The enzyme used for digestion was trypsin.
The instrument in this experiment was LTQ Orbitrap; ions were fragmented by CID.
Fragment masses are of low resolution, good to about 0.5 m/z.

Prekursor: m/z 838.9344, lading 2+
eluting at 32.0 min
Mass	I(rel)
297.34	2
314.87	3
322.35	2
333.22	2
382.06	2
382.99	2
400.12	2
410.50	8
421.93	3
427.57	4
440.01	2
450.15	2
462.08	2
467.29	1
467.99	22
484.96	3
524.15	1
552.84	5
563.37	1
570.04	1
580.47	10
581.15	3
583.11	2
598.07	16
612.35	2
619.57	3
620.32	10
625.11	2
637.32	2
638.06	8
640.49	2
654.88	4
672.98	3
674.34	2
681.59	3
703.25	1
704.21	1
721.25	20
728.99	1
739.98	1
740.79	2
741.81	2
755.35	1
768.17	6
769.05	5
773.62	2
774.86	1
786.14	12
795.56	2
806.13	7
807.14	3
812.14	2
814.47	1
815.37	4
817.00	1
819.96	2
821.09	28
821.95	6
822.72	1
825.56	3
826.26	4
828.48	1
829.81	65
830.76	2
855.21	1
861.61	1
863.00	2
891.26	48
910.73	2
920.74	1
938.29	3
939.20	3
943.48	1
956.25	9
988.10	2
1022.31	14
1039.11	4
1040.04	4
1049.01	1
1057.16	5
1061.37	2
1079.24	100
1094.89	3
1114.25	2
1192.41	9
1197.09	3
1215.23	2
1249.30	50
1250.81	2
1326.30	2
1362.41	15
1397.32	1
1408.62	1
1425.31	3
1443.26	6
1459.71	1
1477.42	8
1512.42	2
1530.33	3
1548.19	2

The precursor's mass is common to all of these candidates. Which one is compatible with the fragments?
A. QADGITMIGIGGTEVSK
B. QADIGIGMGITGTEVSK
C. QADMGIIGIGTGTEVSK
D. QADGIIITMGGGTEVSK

Option: B; peptide: QADIGIGMGITGTEVSK. The matched b and y ions number 17 for A, 26 for B, 20 for C and 20 for D.

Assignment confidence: high, 99%
Peak assignments: 314.87 -> b3, 467.99 -> b5-NH3, 484.96 -> b5, 581.15 -> b6-NH3, 598.07 -> b6, 620.32 -> y6, 638.06 -> b7-NH3, 681.59 -> y14^2+, 721.25 -> y7, 768.17 -> b8-H2O, 786.14 -> b8, 826.26 -> b9-NH3, 829.81 -> p-H2O^2+, 891.26 -> y9, 938.29 -> b10-H2O, 939.20 -> b10-NH3, 956.25 -> b10, 1022.31 -> y10, 1057.16 -> b11, 1079.24 -> y11, 1114.25 -> b12, 1192.41 -> y12, 1249.30 -> y13, 1362.41 -> y14, 1477.42 -> y15